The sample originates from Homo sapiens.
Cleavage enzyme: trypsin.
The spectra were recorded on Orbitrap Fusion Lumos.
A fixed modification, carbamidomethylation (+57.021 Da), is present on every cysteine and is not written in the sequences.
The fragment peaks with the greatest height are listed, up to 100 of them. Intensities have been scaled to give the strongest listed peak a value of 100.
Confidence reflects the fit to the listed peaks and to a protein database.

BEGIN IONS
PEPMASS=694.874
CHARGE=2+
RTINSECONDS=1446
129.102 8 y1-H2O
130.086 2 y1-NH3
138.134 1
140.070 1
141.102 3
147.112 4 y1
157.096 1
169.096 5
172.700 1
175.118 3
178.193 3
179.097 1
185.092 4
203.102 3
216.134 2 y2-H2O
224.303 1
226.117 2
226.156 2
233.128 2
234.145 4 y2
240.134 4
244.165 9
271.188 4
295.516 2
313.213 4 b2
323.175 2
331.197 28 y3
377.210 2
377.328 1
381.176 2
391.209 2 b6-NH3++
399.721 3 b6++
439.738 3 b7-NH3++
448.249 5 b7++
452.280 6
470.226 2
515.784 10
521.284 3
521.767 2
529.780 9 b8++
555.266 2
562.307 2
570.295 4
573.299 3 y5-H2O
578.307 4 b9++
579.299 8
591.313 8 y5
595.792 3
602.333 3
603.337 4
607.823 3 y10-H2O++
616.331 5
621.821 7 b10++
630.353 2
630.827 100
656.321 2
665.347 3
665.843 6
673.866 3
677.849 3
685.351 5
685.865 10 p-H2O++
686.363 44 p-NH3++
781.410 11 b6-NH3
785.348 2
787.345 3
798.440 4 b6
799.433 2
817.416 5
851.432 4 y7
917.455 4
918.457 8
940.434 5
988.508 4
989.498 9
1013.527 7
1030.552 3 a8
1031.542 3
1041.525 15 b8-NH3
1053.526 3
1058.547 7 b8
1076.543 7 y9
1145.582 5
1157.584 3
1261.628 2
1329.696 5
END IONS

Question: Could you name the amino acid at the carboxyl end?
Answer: The residue is lysine (K).

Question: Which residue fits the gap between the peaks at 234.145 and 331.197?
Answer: Subtraction gives 97.052, which matches the residue mass of proline (P) (97.053).

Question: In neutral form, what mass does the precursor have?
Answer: By the relation M = (m/z − 1.00728) × 2, M is 1387.733 Da.

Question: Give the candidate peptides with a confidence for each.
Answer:
#1 RRPQPYPYPSK - high

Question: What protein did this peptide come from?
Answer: Thioredoxin-related transmembrane protein 1 (TMX1, Q9H3N1), residues 212 to 222.

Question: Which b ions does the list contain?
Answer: b2, b6, b7, b8, b9 and b10.

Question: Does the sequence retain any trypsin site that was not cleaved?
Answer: The sequence shows 1: after R1.